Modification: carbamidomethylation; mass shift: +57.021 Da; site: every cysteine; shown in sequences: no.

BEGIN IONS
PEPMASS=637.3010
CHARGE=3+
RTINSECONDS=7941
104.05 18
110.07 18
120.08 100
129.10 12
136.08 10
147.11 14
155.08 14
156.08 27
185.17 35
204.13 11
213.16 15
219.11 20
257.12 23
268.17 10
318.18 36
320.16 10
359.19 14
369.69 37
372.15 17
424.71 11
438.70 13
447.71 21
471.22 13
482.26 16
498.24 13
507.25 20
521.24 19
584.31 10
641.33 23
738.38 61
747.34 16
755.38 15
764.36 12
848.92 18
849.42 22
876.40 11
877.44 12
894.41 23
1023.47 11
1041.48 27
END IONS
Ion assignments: y1 156.08, y2 257.12, y3 372.15, y4 471.22, y5 584.31, y6 641.33, y7 738.38, y7++ 369.69, b6 747.34, b7 894.41, b7++ 447.71, b8 1041.48, b8++ 521.24, b7-H2O 876.40, b7-H2O++ 438.70, b8-H2O 1023.47, internal PG 155.08, internal LV-CO 185.17, internal LV 213.16, internal PGL 268.17, internal PGLVD 482.26, immonium M 104.05, immonium H 110.07, immonium F 120.08
Peptide matches: {"ELTHHEFFMPGLVDTH": "almost certain"}
Molecular formula: C87H124N22O25S
Share of listed intensity explained: 70%
Backbone bonds with an ion: 10 of 15
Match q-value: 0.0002
Protein match: Guanine deaminase (GDA, A0A8V0YVA5)
Residues: 93-108
Order not shown by the fragments: E1-E6

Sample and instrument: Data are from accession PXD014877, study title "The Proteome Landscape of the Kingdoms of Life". Sample details: organism: Gallus gallus; fraction: high-pH fraction 7. Protease used: trypsin. Instrument used: Q Exactive. Fragmentation used: HCD.